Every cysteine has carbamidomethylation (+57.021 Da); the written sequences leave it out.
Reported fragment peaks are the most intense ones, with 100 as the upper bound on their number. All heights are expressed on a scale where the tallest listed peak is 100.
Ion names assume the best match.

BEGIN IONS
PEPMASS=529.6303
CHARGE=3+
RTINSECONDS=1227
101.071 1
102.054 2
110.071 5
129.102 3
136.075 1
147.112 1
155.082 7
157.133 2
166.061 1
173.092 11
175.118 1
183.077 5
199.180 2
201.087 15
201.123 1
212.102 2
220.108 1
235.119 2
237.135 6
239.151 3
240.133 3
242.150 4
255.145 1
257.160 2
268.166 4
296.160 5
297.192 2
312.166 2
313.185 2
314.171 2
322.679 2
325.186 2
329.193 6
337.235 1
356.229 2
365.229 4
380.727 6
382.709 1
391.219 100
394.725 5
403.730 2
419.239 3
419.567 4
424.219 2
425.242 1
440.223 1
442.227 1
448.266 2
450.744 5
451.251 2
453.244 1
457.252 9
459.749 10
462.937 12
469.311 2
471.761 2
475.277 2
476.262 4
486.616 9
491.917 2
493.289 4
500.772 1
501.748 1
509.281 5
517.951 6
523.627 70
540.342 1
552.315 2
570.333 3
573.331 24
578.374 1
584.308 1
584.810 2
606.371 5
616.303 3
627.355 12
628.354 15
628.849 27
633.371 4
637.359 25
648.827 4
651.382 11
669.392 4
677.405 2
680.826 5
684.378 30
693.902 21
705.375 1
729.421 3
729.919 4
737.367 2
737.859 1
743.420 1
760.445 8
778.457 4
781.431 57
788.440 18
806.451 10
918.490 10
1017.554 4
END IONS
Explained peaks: y1 +R at 175.118 | y3 +GP at 329.193 | y4 +Q at 457.252 | y6 +GL at 627.355 | y7 +G at 684.378 | y8 +P at 781.431 | y8++ at 391.219 | y9 +H at 918.490 | y9++ at 459.749 | y11++ +KV at 573.331 | y12++ +Q at 637.359 | y12+++ at 425.242 | y13++ +I at 693.902 | y13+++ at 462.937 | y14++ +A at 729.421 | y14+++ at 486.616 | b2 +EA at 201.087 | b3 +I at 314.171 | b4 +Q at 442.227 | b6 +KV at 669.392 | b7 +H at 806.451 | b7++ at 403.730 | b10 +PGG at 1017.554 | b10++ at 509.281 | y2-NH3 at 255.145 | y3-NH3 at 312.166 | y4-NH3 at 440.223 | y8-NH3++ at 382.709 | y12-NH3++ at 628.849 | b2-H2O at 183.077 | b3-H2O at 296.160 | b4-H2O at 424.219 | b5-H2O at 552.315 | b6-H2O at 651.382 | b7-H2O at 788.440 | b7-H2O++ at 394.725 | b9-H2O++ at 471.761 | a1 at 102.054 | a2 at 173.092 | a7 at 778.457 | precursor-H2O+++ at 523.627 | internal PG at 155.082 | internal PGG at 212.102 | internal HP at 235.119 | internal VH at 237.135 | internal IQ at 242.150 | internal QK at 257.160 | internal AIQ at 313.185 | internal PGGL at 325.186 | internal QKV at 356.229 | internal KVH at 365.229 | internal PGGLQ at 453.244 | internal IQKV at 469.311 | internal QKVH at 493.289 | immonium Q at 101.071 | immonium H at 110.071 | y14++ isotope at 729.919
Rank 1: EAIQKVHPGGLQGPR (confident, 99%)
Calculated mass: 1585.8689 Da; Precursor error: +0.1 ppm; Intensity explained: 82%; Neutral mass: 1585.869 Da; Residues whose order the peaks leave open: K5-V6, G13-P14

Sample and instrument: Recorded for this sample: run type: standard. Fragmentation technique: HCD. The peptides are synthetic standards.